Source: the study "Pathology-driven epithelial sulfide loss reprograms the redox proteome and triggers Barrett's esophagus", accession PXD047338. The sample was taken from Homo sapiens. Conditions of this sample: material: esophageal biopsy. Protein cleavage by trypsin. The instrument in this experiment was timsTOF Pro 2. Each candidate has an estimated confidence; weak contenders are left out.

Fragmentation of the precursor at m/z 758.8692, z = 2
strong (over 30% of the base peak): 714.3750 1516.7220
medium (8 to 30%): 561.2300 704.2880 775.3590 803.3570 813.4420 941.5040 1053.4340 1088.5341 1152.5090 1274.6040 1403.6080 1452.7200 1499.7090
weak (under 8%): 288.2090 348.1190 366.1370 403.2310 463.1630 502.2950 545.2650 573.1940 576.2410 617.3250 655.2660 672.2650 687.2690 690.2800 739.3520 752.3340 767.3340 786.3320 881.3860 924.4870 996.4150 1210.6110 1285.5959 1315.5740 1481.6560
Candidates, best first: {"IEGEM[+15.9949]QVPDVDIR": "99%"}
Mods: oxidation on M5
Calculated monoisotopic mass: 1515.7239 Da
Share of listed intensity explained: 66%
Bonds covered: 8 of 12
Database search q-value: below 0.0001
Protein's organism: Homo sapiens
Ions assigned: 403.23: y3; 502.30: y4; 617.33: y5; 687.27: b6-NH3; 704.29: b6; 714.38: y6; 775.36: a7; 786.33: b7-NH3; 803.36: b7; 813.44: y7; 924.49: y8-NH3; 941.50: y8; 1088.53: y9; 1274.60: y11; 1516.72: parent